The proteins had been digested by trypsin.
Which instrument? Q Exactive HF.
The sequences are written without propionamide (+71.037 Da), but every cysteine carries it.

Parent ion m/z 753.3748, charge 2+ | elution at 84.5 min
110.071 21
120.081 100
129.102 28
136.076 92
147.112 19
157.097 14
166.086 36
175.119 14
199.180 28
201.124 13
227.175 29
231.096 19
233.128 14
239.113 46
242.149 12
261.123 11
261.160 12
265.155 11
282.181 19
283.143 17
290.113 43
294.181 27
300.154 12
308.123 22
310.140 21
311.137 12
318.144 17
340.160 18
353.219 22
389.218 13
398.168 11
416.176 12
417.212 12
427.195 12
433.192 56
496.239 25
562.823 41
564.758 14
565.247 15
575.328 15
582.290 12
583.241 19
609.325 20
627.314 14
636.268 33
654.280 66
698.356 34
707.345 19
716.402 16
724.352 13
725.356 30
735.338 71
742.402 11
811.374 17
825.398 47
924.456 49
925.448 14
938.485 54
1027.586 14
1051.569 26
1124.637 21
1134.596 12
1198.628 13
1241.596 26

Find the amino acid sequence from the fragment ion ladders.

With a charge of 2+, the precursor at m/z 753.3748 amounts to 1504.735 Da as a neutral molecule.

y-ion series, C-terminus onward, starting at 19.018 (water plus a proton):
y1 147.112: +128.094 = K
y2 294.181: +147.069 = F
y4 496.239: +202.058 = a gap, perhaps A + M, or D + S
y5 609.325: +113.086 = L/I
y6 724.352: +115.027 = D
y7 825.398: +101.046 = T
y8 938.485: +113.087 = L/I
y9 1051.569: +113.084 = L/I
y10 1198.628: +147.059 = F
Last y -> MH+ (whole peptide): 307.11 = a stretch that the mass alone does not identify

So far the sequence reads [307.11]FLLTDL[202.058]FK, with masses in place of the unread parts. Each L may be isoleucine.

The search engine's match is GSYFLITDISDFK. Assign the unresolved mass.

GSY weighs 307.117, for the gap of 307.11.
SD weighs 202.059, for the gap of 202.058.
Total: 1504.745 Da calculated, 1504.735 Da from the precursor.

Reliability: 99%
Peak annotations: imm F 120.081, y1-H2O 129.102, imm Y 136.076, y1 147.112, b3-H2O 290.113, y2 294.181, b3 308.123, int SYF 398.168, y4 496.239, y5 609.325, y6 724.352, y7 825.398, y8 938.485, y9 1051.569, y10 1198.628